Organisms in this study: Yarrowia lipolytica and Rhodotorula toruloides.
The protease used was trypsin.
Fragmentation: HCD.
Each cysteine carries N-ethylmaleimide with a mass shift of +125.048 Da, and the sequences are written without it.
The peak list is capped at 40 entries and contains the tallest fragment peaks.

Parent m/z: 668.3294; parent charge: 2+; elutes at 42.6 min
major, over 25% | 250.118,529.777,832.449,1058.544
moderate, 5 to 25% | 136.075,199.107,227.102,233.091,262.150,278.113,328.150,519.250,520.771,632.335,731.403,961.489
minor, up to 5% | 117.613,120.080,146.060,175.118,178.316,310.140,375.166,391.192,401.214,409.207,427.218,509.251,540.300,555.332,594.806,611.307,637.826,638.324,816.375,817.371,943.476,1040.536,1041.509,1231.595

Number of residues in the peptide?
11 amino acid residues.

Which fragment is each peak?
175.118 (y1), 262.150 (y2), 391.192 (y3), 519.250 (y4), 632.335 (y5), 731.403 (y6), 832.449 (y7), 961.489 (y8), 1058.544 (y9), 529.777 (y9^2), 611.307 (y10^2), 278.113 (b2), 375.166 (b3), 943.476 (y8-H2O), 1040.536 (y9-H2O), 1041.509 (y9-NH3), 520.771 (y9-H2O^2), 250.118 (a2), 199.107 (int(PE-CO)), 227.102 (int(PE)), 310.140 (int(PET-H2O)), 328.150 (int(PET)), 427.218 (int(PETV)), 540.300 (int(PETVL)), 136.075 (imm(Y))

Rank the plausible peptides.
NYPETVLQESR, probability 99%

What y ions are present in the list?
y1, y2, y3, y4, y5, y6, y7, y8, y9 and y10.

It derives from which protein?
tRNA-splicing endonuclease subunit Sen34 (Rt10032_c08g3669, A0A511KH18, Rhodotorula toruloides), residues 244 to 254; it is shared, with other genes numbering 1.

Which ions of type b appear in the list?
b2 and b3.

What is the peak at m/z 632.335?
The ion y5 gives the peak at m/z 632.335; it corresponds to the last 5 residues (LQESR), charge 1+.